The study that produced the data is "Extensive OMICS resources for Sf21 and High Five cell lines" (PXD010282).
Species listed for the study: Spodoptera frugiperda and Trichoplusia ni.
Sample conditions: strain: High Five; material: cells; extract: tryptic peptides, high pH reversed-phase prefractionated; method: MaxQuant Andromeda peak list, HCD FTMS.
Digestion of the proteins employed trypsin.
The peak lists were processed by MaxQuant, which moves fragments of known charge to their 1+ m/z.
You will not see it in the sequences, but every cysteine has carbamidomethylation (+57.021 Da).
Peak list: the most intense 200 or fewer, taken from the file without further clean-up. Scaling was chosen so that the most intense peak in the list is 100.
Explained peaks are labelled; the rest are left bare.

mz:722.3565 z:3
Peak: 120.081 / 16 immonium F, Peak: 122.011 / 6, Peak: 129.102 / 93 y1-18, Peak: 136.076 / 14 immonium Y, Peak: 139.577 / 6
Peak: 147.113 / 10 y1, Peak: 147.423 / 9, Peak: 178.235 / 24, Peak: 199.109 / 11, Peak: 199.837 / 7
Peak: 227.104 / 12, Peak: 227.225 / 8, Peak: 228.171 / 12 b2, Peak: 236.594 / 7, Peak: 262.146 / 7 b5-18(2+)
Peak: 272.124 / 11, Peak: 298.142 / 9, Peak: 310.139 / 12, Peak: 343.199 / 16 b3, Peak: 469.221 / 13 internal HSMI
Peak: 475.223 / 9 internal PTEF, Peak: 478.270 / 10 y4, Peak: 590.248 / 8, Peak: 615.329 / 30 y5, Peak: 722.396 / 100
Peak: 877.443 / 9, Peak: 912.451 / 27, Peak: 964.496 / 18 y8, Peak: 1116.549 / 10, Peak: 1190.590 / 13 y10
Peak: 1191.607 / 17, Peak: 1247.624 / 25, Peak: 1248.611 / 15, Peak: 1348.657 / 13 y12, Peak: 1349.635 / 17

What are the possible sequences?
1. VKDPTEFTGPESYVHSMIK	confident, 99%

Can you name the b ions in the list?
b2 and b3.